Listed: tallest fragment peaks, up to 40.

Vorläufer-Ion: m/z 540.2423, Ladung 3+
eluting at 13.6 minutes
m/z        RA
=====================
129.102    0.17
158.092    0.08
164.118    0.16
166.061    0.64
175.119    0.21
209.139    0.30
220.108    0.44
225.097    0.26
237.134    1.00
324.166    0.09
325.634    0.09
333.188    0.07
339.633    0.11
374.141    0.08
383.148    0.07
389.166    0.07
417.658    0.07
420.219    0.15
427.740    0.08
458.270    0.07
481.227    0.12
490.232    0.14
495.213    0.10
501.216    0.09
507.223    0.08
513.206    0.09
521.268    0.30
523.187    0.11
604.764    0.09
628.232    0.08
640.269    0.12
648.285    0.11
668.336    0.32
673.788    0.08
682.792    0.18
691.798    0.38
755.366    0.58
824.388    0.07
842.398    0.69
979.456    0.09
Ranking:
#1 VHSSGGDHSSFTSGTR (prob. 0.99)
Modifications: none
Monoisotopic mass: 1617.7132 Da
Share of listed intensity explained: 68%
Source protein: Zinc finger protein 318 (Znf318, Q99PP2)
Location: 316-331
Organism: Mus musculus
Stretches of unproven order: G5-D7, G14-T15
Annotated peaks: 158.092 y1-17 | 175.119 y1 | 209.139 a2 | 225.097 internal HS | 237.134 b2 | 324.166 b3 | 333.188 y3 | 389.166 b8^2 | 420.219 y4 | 481.227 y9-18^2 | 490.232 y9^2 | 507.223 y15^3 | 521.268 y5 | 604.764 y12^2 | 640.269 b7 | 648.285 y13^2 | 668.336 y6 | 682.792 y14-18^2 | 691.798 y14^2 | 755.366 y7 | 824.388 y8-18 | 842.398 y8 | 979.456 y9

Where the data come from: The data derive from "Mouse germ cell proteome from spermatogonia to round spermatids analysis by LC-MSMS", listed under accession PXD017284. Sample: Mus musculus. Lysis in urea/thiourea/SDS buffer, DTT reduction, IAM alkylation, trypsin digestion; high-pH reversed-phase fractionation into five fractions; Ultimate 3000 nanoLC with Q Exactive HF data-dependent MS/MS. The proteins underwent trypsin digestion. These are HCD spectra acquired on Q Exactive HF.